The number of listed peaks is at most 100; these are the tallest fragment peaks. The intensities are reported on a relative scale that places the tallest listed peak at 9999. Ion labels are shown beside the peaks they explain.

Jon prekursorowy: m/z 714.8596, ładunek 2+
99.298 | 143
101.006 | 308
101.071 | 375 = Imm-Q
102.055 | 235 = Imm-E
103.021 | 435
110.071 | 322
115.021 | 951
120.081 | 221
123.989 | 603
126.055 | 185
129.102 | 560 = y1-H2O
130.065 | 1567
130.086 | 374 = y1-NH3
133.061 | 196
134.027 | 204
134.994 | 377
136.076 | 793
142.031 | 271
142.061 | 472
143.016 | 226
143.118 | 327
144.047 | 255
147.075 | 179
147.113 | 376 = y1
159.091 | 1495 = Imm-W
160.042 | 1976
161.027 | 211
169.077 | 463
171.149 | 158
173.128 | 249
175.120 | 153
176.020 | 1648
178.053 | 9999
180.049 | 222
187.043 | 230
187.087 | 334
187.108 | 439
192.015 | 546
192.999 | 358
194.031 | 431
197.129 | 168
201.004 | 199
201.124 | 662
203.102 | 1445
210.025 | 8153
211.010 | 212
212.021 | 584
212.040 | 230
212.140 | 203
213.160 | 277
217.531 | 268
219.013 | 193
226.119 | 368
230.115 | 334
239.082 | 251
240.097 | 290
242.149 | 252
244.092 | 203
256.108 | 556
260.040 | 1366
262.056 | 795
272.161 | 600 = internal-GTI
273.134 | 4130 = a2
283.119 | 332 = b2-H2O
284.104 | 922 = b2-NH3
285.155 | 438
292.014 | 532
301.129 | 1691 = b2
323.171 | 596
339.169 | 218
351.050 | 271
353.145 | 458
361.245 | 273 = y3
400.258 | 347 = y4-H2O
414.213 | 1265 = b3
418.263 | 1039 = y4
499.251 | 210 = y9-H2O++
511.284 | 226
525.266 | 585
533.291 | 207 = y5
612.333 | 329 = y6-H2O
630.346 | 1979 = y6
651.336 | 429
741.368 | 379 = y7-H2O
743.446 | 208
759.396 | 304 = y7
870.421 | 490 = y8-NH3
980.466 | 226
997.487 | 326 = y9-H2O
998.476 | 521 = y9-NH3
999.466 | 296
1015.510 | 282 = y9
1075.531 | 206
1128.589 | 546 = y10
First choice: NWLQQEPDGTIK
Confidence: 0.99
Modified residues: none; Matched intensity: 29%; Cleavages seen: 8 of 11; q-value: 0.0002; Residues the ladder does not order: N1-W2, T10-I11

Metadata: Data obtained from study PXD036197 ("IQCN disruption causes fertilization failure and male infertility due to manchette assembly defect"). The sample was prepared from Mus musculus. The study examines how loss of the IQ-motif protein IQCN causes sperm head defects and fertilization failure. Calmodulin was immunoprecipitated from testes of wild-type and Iqcn knockout mice (two per group) and co-precipitated proteins were quantified label-free by LC-MS to find calmodulin-binding proteins altered by IQCN loss. Experimental condition: strain: C57BL/6J; material: testis; time: 8 weeks of age; extract: calmodulin immunoprecipitation eluate. The sample was digested using trypsin. Measured on Q Exactive HF. These are deconvoluted peaks, so an ion of higher charge, the precursor included, can appear at its 1+ m/z.